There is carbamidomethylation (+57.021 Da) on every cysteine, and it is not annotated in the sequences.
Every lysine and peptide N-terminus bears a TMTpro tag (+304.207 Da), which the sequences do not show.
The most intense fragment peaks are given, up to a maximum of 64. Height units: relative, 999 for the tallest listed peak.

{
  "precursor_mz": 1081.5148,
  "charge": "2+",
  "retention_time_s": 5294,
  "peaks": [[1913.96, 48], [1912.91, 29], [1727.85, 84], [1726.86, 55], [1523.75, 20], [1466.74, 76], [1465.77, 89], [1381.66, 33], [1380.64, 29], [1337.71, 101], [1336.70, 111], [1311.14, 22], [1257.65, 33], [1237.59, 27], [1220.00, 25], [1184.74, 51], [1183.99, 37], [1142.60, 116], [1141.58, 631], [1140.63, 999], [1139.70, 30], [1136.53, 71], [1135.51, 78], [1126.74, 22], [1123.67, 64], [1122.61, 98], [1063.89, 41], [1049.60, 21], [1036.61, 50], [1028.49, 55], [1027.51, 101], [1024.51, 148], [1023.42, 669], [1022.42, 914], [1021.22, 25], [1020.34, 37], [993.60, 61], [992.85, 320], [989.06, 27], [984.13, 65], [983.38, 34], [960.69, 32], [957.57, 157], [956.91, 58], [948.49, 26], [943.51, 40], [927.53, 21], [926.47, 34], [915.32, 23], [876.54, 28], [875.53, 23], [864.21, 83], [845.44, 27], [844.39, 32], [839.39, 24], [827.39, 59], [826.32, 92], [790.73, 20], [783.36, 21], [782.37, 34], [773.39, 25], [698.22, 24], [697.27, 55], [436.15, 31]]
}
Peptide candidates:
1. SGMTTGSTLPVEGGFWAC [99%]
Mods: only the fixed ones | Theoretical neutral mass: 2161.0145 Da | Share of listed intensity explained: 70% | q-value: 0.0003 | Protein: L-xylulose reductase (DCXR, Q7Z4W1) | Position in protein: 227-244 | Measured neutral mass: 2161.015 Da
Fragment ions: y3 at 436.15, y6 at 697.27, y7 at 826.32, y9 at 1022.42, y10 at 1135.51, y13 at 1380.64, b5 at 782.37, b6 at 839.39, b7 at 926.47, b8 at 1027.51, b9 at 1140.63, b10 at 1237.59, b11 at 1336.70, b12 at 1465.77, b15 at 1726.86, b16 at 1912.91, b9-H2O at 1122.61, y6 iso1 at 698.22, b5 iso1 at 783.36, y7 iso1 at 827.39, b7 iso1 at 927.53, y9 iso1 at 1023.42, b8 iso1 at 1028.49, b9-H2O iso1 at 1123.67, y10 iso1 at 1136.53, b9 iso1 at 1141.58, b11 iso1 at 1337.71, b12 iso1 at 1466.74

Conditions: Sample: Homo sapiens. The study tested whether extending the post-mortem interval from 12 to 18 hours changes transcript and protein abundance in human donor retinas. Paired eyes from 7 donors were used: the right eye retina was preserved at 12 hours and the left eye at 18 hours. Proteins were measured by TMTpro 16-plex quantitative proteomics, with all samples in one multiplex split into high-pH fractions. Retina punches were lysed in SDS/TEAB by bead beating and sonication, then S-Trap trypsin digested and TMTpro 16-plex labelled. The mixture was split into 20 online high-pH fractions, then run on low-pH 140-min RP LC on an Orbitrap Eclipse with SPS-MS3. Recorded for this sample: material: retina (macular punch inferior to fovea); mixed in multiplex: post-mortem interval 12 h and 18 h, 7 donors; fraction: high pH fraction 26% acetonitrile. Cleavage enzyme: trypsin. Note that the data were acquired on Orbitrap Eclipse with CID fragmentation. MS2 resolution: low (0.5 m/z tolerance).